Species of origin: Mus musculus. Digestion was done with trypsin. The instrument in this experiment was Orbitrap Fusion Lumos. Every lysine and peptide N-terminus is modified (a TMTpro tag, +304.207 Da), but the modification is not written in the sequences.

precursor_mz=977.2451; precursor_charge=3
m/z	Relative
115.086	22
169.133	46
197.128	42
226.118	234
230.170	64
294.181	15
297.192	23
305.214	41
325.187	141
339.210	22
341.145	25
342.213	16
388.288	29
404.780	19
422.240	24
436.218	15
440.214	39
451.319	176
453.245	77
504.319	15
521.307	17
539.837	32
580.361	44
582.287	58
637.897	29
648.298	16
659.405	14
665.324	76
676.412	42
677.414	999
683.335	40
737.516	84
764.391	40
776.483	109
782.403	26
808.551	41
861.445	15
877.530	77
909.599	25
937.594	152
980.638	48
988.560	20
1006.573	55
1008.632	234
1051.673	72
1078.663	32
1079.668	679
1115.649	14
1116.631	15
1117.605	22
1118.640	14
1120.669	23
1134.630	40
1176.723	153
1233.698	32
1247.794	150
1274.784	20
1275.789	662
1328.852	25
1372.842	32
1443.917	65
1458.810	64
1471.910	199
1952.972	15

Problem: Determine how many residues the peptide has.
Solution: Length: 19 residues.

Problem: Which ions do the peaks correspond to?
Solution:
169.133,internal PV-CO
197.128,internal PV
226.118,internal PQ
294.181,internal PVP
305.214,tag ion
325.187,internal VPQ
339.210,y3(2+)
404.780,b2(2+)
422.240,internal PVPQ
451.319,y1
453.245,internal PQVQ
521.307,internal PVPQV
580.361,y2
582.287,internal PQVQE
659.405,y3-H2O
677.414,y3
683.335,internal PQVQET
737.516,b1
776.483,y4
808.551,b2
877.530,y5
909.599,a3
937.594,b3
980.638,a4
988.560,y6-H2O
1006.573,y6
1008.632,b4
1051.673,a5
1079.668,b5
1117.605,y7-NH3
1118.640,b16-NH3(2+)
1134.630,y7
1176.723,b6
1233.698,y8
1247.794,a7
1275.789,b7
1372.842,b8
1443.917,a9
1458.810,y10
1471.910,b9

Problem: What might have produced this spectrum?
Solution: KAEAAPVPVPQVQETVPEK
Probability: 0.99
Close rivals: none

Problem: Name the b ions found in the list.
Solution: b1, b2, b3, b4, b5, b6, b7, b8 and b9.

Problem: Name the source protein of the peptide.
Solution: Titin (Ttn, A2ASS6), residues 11920 to 11938.

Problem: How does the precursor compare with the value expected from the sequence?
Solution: +1.0 ppm, based on a calculated m/z of 977.2441.